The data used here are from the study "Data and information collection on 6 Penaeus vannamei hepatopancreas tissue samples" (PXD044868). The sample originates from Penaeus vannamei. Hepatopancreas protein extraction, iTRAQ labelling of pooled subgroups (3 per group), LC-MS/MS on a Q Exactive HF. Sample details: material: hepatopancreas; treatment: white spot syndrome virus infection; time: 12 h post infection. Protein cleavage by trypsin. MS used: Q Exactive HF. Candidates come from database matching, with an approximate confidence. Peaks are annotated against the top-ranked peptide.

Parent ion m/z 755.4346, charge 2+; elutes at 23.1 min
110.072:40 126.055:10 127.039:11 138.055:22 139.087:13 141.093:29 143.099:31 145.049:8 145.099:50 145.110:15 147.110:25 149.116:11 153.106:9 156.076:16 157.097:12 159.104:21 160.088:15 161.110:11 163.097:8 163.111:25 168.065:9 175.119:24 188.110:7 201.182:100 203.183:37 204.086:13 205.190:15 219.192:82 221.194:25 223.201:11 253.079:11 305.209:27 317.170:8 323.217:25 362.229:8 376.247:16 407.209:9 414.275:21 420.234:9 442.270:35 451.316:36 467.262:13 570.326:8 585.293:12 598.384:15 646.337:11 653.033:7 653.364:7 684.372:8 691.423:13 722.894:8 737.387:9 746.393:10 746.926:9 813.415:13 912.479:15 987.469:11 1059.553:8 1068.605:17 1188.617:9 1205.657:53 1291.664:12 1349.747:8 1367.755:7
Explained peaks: 451.316 y_1 +K[iTRAQ8plex]; 598.384 y_2 +F; 1068.605 y_7; 442.270 b_1 +[iTRAQ8plex]-H; 570.326 b_3 +GA; 684.372 b_4 +N; 813.415 b_5 +E; 407.209 b_5(2+); 912.479 b_6 +V; 1059.553 b_7 +F; 414.275 a_1; 746.926 parent-NH3(2+); 110.072 imm. H; 305.209 tag ion
Hits:
1) [iTRAQ8plex]-HGANEVFK[iTRAQ8plex] (prob. 99%)
PTMs: an iTRAQ 8-plex tag on the N-terminus and an iTRAQ 8-plex tag on K8 | Theoretical neutral mass: 1508.8561 Da | Error: -1.0 ppm | Explained intensity: 22% | Bond coverage: 6 of 7 | Protein: Putative chromatin-remodeling complex ATPase chain Iswi (C7M84_009424, A0A3R7QMG0) | Location: 526-533 | Organism: Penaeus vannamei | Neutral mass: 1508.855 Da | Order not fixed by the main ion series: G2-A3